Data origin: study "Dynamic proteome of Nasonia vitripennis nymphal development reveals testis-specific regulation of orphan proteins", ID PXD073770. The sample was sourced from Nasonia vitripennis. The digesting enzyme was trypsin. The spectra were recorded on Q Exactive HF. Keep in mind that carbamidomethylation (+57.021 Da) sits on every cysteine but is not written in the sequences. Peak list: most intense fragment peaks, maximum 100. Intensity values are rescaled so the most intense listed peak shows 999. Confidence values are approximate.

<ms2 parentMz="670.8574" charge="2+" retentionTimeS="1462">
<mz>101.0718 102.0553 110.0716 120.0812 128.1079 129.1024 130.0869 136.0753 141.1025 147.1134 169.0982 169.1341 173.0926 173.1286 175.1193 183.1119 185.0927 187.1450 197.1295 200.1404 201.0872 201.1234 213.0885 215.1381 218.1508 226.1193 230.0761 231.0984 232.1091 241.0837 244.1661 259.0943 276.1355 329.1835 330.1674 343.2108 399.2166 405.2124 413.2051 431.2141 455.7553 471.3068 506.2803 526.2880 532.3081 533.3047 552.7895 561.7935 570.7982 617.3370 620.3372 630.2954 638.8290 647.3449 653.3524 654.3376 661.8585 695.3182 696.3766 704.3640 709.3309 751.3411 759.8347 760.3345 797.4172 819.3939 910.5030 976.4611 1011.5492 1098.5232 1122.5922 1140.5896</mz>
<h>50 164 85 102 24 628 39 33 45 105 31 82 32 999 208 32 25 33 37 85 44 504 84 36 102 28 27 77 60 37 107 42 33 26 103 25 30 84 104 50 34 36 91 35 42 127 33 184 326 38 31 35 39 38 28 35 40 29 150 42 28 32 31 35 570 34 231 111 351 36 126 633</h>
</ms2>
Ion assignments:
| m/z | ion |
|---|---|
| 173.1286 | a2 |
| 1140.5896 | y9 |
| 797.4172 | y6 |
| 201.1234 | b2 |
| 1011.5492 | y8 |
| 570.7982 | y9^2 |
| 910.5030 | y7 |
| 175.1193 | y1 |
| 561.7935 | y9-18^2 |
| 102.0553 | immonium E |
| 696.3766 | y5 |
| 533.3047 | y4 |
| 1122.5922 | y9-18 |
| 413.2051 | b4-18 |
| 330.1674 | b3 |
| 506.2803 | y8^2 |
| 213.0885 | int(ET-18) |
| 405.2124 | y3 |
| 231.0984 | int(ET) |
| 431.2141 | b4 |
| 661.8585 | prec-18^2 |
| 197.1295 | int(TI-18) |
| 215.1381 | int(TI) |
| 526.2880 | b5-18 |
| 455.7553 | y7^2 |
| 136.0753 | immonium Y |
| 187.1450 | int(TI-28) |
| 183.1119 | b2-18 |
| 620.3372 | y10^2 |
| 399.2166 | y6^2 |
Top hit: TVETITYKTER
Posterior probability: 0.99
Modifications: none; Theoretical neutral mass: 1339.6983 Da; Precursor mass error: +1.4 ppm; Matched intensity: 68%; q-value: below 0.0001; Observed mass: 1339.700 Da